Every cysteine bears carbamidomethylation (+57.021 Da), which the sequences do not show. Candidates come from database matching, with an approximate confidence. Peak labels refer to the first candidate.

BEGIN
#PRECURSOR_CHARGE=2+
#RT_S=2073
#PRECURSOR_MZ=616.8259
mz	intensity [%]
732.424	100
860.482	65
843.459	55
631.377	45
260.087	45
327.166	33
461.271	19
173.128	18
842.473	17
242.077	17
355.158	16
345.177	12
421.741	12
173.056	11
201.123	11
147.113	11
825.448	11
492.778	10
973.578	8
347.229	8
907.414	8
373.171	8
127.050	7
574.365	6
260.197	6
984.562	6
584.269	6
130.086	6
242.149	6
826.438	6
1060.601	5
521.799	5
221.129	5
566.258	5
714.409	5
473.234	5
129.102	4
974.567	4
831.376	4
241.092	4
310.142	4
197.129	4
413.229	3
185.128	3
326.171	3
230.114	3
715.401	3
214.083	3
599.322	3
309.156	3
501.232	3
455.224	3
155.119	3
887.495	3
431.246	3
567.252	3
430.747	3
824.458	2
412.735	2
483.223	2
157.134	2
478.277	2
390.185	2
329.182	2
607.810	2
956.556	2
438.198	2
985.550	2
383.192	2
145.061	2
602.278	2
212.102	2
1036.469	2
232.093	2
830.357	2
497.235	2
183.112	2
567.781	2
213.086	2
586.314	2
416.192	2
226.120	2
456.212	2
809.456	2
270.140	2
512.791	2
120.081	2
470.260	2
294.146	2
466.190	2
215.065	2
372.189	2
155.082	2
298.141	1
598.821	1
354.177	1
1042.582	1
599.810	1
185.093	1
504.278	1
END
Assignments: 129.102 y1-18, 130.086 y1-17, 145.061 a2, 147.113 y1, 173.056 b2, 173.128 int. SL-28, 183.112 int. SL-18, 201.123 int. SL, 212.102 int. QT-18, 230.114 int. QT, 232.093 a3, 242.077 b3-18, 242.149 int. LQ, 260.087 b3, 260.197 y2, 329.182 int. SLQ, 345.177 a4, 347.229 y3, 355.158 b4-18, 372.189 int. GINS, 373.171 b4, 421.741 y8-18^2, 430.747 y8^2, 431.246 y8^2 13C, 461.271 y4, 473.234 a5, 478.277 y9-18^2, 483.223 b5-18, 501.232 b5, 521.799 y10-18^2, 584.269 b6-18, 602.278 b6, 631.377 y6, 714.409 y7-18, 715.401 y7-17, 732.424 y7, 842.473 y8-18, 843.459 y8-17, 860.482 y8, 1042.582 y10-18, 1060.601 y10
Best hit: GDSLQTGINSLK
Probability: 99%
Alternative assignments: none in contention
Modifications: none
Chemical formula: C51H89N15O20
Monoisotopic mass: 1231.6408 Da
Precursor mass error: -2.9 ppm
Backbone bonds with an ion: 9 of 11
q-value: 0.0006
From protein: C-type lectin domain family 10 member A (Clec10a, P49301)
Location: 92-103
Protein's organism: Rattus norvegicus
Order not fixed by the main ion series: G1-D2, G7-I8

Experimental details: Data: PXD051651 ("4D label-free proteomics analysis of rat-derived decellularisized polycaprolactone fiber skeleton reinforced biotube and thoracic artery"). The sample was taken from Rattus norvegicus. Proteins were digested with trypsin. Fragmentation was carried out by HCD, with Orbitrap Fusion as the instrument.